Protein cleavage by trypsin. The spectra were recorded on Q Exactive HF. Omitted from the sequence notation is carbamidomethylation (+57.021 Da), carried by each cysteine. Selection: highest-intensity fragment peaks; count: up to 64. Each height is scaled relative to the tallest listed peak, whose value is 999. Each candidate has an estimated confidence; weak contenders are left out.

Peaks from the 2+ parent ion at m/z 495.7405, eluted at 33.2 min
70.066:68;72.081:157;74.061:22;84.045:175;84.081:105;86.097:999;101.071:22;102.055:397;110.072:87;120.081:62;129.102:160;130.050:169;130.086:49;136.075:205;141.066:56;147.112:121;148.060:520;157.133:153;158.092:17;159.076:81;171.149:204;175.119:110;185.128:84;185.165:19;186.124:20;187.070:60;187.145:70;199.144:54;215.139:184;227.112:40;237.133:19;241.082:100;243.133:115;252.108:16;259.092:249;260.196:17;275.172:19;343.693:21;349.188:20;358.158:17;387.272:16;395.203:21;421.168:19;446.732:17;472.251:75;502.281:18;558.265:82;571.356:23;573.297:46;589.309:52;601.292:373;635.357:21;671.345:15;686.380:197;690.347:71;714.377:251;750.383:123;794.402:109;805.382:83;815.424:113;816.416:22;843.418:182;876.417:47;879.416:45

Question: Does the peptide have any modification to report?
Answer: No.

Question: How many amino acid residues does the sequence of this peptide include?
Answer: It has 8 residues.

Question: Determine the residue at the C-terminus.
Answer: Glutamate, i.e. E.

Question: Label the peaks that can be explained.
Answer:
- y1 +E, 148.060
- b4, 472.251
- b5 +E, 601.292
- b6 +L, 714.377
- b7 +E, 843.418
- y1-H2O, 130.050
- y2-H2O, 259.092
- b2-NH3, 227.112
- a5, 573.297
- a6, 686.380
- a7, 815.424
- int EL-CO, 215.139
- int EL, 243.133
- int IDE, 358.158
- immonium E-H2O, 84.045
- immonium L/I, 86.097
- immonium E, 102.055

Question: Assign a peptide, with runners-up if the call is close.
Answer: SRIDELEE (confidence 0.95)